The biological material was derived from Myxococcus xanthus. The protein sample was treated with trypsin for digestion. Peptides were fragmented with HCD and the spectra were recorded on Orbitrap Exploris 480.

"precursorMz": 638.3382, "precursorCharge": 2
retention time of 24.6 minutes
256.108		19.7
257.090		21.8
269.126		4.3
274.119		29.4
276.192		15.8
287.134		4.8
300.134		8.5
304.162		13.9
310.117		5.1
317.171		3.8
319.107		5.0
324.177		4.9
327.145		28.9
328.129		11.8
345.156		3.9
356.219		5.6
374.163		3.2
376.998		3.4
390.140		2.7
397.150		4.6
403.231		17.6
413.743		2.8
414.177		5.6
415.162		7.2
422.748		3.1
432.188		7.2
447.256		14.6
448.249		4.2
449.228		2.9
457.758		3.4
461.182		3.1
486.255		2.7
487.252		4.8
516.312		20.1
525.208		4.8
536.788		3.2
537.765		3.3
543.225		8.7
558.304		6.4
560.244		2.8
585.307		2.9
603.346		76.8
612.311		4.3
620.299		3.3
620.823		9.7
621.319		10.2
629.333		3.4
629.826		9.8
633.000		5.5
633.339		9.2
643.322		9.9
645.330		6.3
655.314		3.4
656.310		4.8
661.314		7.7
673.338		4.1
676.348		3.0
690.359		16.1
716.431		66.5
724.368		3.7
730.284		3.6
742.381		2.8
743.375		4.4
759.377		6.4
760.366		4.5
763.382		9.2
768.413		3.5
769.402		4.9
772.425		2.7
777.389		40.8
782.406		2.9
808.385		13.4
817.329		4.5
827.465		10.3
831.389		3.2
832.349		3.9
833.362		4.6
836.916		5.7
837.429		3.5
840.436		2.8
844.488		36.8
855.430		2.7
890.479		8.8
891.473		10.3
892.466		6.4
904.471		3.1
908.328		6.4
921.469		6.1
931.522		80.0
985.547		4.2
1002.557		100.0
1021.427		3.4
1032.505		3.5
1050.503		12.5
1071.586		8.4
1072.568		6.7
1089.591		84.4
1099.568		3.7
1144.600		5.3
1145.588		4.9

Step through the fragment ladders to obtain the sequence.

Charge 2+ and m/z 638.3382 put the neutral mass of the precursor at 1274.662 Da.

y fragments, read from the C-terminus, starting with one water and one proton (19.018):
y2 304.162: +285.144 = a mass that would fit E + R, or V + W
y3 403.231: +99.069 = V
y4 516.312: +113.081 = L/I
y5 603.346: +87.034 = S
y6 716.431: +113.085 = L/I
y7 844.488: +128.057 = Q
y8 931.522: +87.034 = S
y9 1002.557: +71.035 = A
y10 1089.591: +87.034 = S
Step from the final y ion to the whole peptide (MH+): 186.08 = W

b ions in order from the N-terminus, measured from a proton (1.007):
b2 274.119: +273.112 = a mass that would fit C(+57.02) + L/I, or S + W
b3 345.156: +71.037 = A
b4 432.188: +87.032 = S
b5 560.244: +128.056 = Q
b7 760.366: +200.122 = a mass that would fit L/I + S, or T + V

These steps get as far as WSASQLSLV<285.144>, leaving the gaps open. Each L may be isoleucine.

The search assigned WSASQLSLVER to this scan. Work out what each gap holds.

285.144: ER, 285.144 by calculation
Total: 1274.662 Da calculated, 1274.662 Da from the precursor.

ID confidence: 99%
Labelled peaks:
b2-H2O: 256.108
b2: 274.119
y2-NH3: 287.134
y2: 304.162
b3-H2O: 327.145
b3: 345.156
y3: 403.231
y7-H2O 2+: 413.743
b4-H2O: 414.177
y7 2+: 422.748
b4: 432.188
y4: 516.312
y10-NH3 2+: 536.788
b5-NH3: 543.225
b5: 560.244
y5: 603.346
p-H2O 2+: 629.333
p-NH3 2+: 629.826
b6-H2O: 655.314
b6-NH3: 656.310
y6: 716.431
b7: 760.366
y7-NH3: 827.465
y7: 844.488
b8-H2O: 855.430
y8: 931.522
y9: 1002.557
y10-H2O: 1071.586
y10-NH3: 1072.568
y10: 1089.591